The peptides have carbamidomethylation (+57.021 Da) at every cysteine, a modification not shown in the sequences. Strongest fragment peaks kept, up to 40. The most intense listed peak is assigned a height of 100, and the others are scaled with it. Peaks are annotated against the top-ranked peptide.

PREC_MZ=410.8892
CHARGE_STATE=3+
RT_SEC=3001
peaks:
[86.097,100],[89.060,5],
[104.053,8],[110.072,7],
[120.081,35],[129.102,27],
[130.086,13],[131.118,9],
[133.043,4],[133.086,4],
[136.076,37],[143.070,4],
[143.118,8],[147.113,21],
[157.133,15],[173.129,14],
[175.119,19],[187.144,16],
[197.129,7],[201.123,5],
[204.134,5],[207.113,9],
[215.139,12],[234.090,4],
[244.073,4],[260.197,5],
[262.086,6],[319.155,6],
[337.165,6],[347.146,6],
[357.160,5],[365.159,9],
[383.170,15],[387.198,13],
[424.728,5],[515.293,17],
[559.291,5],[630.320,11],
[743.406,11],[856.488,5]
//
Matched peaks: 86.097 [imm(L/I)] | 133.043 [imm(C(cam))] | 175.119 [y1] | 357.160 [b3-H2O] | 387.198 [y3] | 515.293 [y4] | 559.291 [y9++] | 630.320 [y5] | 743.406 [y6] | 856.488 [y7]
Best match: LCTLLDKPDR
Est. probability: 95%
Competing matches: none close
Elemental formula: C52H91N15O17S
Monoisotopic mass: 1229.6438 Da
Error: +1.6 ppm
Share of listed intensity explained: 37%
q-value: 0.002
Order taken from the database: C2-T3, P8-D9

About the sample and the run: Protease for the digest: trypsin. The mass spectrometer was Q Exactive HF.